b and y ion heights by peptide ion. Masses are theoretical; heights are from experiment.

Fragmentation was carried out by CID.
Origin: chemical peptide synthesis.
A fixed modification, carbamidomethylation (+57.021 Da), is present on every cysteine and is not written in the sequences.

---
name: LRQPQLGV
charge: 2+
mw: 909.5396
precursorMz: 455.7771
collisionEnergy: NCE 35
peak_mz: [175.108,270.192,288.192,312.185,368.727,397.238,398.251,399.235,416.250,495.304,513.303,623.362,641.362,736.446,793.468,797.463]
rel_int: [370,260,330,90,590,1000,370,200,30,30,320,790,230,860,160,40]
annotation: ["y2","b2","y3","b5++","b6++","b7++","b3","y7++","y4","b4","y5","b5","y6","b6","b7","y7"]

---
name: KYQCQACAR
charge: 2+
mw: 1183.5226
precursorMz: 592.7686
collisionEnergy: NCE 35
peak_mz: [175.119,246.156,290.631,292.166,303.145,354.660,390.179,406.187,420.224,447.189,477.224,505.713,528.721,580.255,605.282,708.313,765.313,779.350,893.372,939.381,1010.418,1056.435]
rel_int: [30,100,60,380,110,110,30,340,210,170,270,110,310,610,320,90,830,110,970,130,90,1000]
annotation: ["y1","y2","b4++","b2","y5++","b5++","b6++","y3","b3","y7++","y4","b8++","y8++","b4","y5","b5","y6","b6","y7","b7","b8","y8"]

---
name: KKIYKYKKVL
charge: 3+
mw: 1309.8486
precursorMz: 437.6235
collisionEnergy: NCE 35
peak_mz: [129.102,132.102,231.170,257.197,325.715,331.223,359.265,370.281,389.763,412.755,471.295,476.803,487.360,527.837,533.345,540.850,590.384,591.884,650.424,661.440,778.519,824.503,941.582,952.598]
rel_int: [82,41,31,20,224,82,92,41,61,61,82,61,71,367,82,122,418,1000,133,71,31,20,31,20]
annotation: ["b2++","y1","y2","b2","y5++","b5++","y3","b3","y6++","b6++","y7++","b7++","y4","y8++","b4","b8++","b9++","y9++","y5","b5","y6","b6","y7","b7"]

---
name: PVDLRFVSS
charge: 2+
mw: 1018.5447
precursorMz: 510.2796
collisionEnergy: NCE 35
peak_mz: [193.082,197.128,291.174,292.150,298.164,312.155,364.708,414.242,425.239,439.219,457.758,461.753,581.341,595.320,708.404,728.409,823.431,827.477,914.509,922.499]
rel_int: [170,180,20,20,10,150,180,440,50,40,450,10,100,110,170,90,1000,450,60,120]
annotation: ["y2","b2","b5++","y3","y5++","b3","b6++","b7++","b4","y4","b8++","y8++","b5","y5","y6","b6","y7","b7","b8","y8"]

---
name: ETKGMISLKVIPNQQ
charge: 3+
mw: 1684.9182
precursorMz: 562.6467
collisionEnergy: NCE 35
peak_mz: [275.135,389.178,470.285,486.231,494.778,513.801,544.313,599.315,600.855,649.381,660.339,698.383,706.403,770.432,860.455]
rel_int: [10,10,40,610,40,130,110,40,1000,40,10,30,210,690,20]
annotation: ["y2","y3","y8++","y4","b9++","y9++","b10++","y5","b11++","b12++","b6","y6","b13++","b14++","b8"]

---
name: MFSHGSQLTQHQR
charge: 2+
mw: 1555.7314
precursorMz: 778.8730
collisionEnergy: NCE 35
peak_mz: [279.116,303.178,366.148,391.717,440.236,503.207,527.773,559.258,560.229,568.295,596.302,627.788,639.819,647.261,669.343,691.817,713.353,782.427,888.403,910.485,989.451,997.517,1054.539,1117.510,1191.598,1254.568,1278.630,1382.627]
rel_int: [21,155,31,31,227,124,93,21,82,217,660,72,660,82,433,41,227,62,206,206,134,320,1000,175,124,196,41,134]
annotation: ["b2","y2","b3","y6++","y3","b4","y9++","b10++","b5","y4","y10++","b11++","y11++","b6","y5","b12++","y12++","y6","b8","y7","b9","y8","y9","b10","y10","b11","y11","b12"]

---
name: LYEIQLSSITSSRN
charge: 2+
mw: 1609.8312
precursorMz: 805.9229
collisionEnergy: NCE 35
peak_mz: [277.155,289.162,376.194,382.698,406.197,426.215,463.226,482.757,519.281,546.786,564.274,603.328,647.340,667.849,677.358,739.896,749.381,760.424,764.390,847.456,851.422,934.488,964.506,1047.572,1092.564,1148.620,1205.648,1235.652,1322.684,1334.691,1497.754]
rel_int: [127,63,177,25,279,51,380,25,253,25,1000,139,354,304,279,709,228,937,532,253,937,152,646,468,557,291,228,114,38,101,25]
annotation: ["b2","y2","y3","y7++","b3","y8++","y4","y9++","b4","y10++","y5","y11++","b5","y12++","y6","b13++","y13++","b6","y7","b7","y8","b8","y9","b9","y10","b10","y11","b11","b12","y12","y13"]

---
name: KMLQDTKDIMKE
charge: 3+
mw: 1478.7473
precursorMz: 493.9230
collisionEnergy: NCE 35
peak_mz: [148.060,260.143,276.155,373.227,382.205,407.196,423.231,432.728,480.745,520.280,537.287,554.271,602.807,610.813,616.312,635.307,666.854,676.333,717.360,1073.566]
rel_int: [40,20,40,20,30,30,30,1000,60,40,20,30,100,90,320,120,190,440,40,10]
annotation: ["y1","b2","y2","b3","y6++","y3","b7++","y7++","b8++","y4","b9++","y9++","b10++","y10++","b5","y5","b11++","y11++","b6","b9"]

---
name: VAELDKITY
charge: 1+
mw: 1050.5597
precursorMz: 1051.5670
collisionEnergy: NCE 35
peak_mz: [413.239,524.308,528.266,639.335,656.361,752.419,769.445,870.493,881.461]
rel_int: [40,50,140,40,200,40,1000,420,20]
annotation: ["b4","y4","b5","y5","b6","y6","b7","b8","y7"]

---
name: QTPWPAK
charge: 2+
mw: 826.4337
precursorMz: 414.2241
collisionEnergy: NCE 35
peak_mz: [147.113,218.150,230.114,299.671,315.203,501.282,513.246,598.335,681.336]
rel_int: [20,20,160,1000,760,60,10,850,10]
annotation: ["y1","y2","b2","y5++","y3","y4","b4","y5","b6"]